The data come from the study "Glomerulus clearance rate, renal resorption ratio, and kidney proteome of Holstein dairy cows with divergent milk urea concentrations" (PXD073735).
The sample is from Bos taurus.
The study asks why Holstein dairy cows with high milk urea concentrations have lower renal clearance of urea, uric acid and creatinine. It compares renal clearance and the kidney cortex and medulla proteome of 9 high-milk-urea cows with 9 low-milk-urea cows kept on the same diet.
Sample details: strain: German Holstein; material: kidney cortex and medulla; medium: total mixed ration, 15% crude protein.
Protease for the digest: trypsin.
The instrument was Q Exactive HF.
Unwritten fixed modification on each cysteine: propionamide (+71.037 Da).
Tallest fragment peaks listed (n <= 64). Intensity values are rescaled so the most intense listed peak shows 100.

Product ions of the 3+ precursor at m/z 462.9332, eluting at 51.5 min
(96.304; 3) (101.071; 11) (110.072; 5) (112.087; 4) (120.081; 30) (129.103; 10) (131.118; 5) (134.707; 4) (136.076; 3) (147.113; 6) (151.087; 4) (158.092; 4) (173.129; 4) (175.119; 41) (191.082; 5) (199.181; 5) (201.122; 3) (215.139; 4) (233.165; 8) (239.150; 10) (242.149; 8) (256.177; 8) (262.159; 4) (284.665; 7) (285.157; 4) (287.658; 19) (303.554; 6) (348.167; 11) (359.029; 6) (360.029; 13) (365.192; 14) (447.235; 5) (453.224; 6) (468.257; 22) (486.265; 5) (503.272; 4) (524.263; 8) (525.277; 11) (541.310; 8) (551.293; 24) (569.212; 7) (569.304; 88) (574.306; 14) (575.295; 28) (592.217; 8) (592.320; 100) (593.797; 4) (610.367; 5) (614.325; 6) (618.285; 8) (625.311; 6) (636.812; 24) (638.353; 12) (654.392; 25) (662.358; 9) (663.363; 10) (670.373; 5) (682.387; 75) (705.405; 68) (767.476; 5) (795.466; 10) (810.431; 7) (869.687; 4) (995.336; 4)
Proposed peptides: {"VRPDTIIQVW[Trp->Kynurenin]R": 0.90}
Elemental formula: C62H103N19O17
Monoisotopic mass: 1385.7779 Da
Mass error: -0.1 ppm
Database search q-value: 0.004
Protein match: Beta-hexosaminidase subunit alpha (HEXA, Q0V8R6)
Order taken from the database: V1-R2, P3-D4, Q8-V9
Interpreted peaks: 592.320 is y4; 569.304 is b5; 682.387 is b6; 705.405 is y5; 175.119 is y1; 120.081 is b2-NH3^2; 575.295 is y4-NH3; 654.392 is a6; 551.293 is b5-H2O; 468.257 is b4; 365.192 is y2; 574.306 is y4-H2O; 348.167 is y2-NH3; 101.071 is immonium Q; 239.150 is b2-NH3; 795.466 is b7; 541.310 is a5; 256.177 is b2; 242.149 is int. IQ; 767.476 is a7; 447.235 is y3-NH3; 158.092 is y1-NH3; 285.157 is b5^2; 215.139 is int. TI; 112.087 is immonium R-NH3